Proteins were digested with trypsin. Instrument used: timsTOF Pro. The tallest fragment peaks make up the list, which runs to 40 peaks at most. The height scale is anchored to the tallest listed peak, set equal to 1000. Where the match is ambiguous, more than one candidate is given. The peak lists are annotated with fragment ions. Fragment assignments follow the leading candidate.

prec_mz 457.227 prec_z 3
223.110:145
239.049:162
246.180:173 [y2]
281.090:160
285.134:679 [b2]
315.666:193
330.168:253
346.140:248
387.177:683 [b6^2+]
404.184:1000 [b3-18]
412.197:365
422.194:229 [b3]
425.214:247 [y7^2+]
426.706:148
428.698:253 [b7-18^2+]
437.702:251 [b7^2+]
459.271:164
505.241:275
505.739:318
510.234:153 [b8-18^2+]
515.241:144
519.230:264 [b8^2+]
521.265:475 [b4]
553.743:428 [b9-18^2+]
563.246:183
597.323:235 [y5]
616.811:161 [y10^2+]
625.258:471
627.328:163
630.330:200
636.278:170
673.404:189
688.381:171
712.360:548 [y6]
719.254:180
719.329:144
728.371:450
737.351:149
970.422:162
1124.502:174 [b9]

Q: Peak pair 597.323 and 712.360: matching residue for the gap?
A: Taking the difference yields 115.037, in agreement with aspartate (D), residue mass 115.027.

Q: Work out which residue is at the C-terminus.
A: K = lysine.

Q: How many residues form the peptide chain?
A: Residue count: 11.

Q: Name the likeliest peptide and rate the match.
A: HFHVHDTYSVK
Reliability: 99%

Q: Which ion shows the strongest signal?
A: The ion b3-18 accounts for m/z 404.184: the first 3 residues (HFH), charge 1+ after loss of water.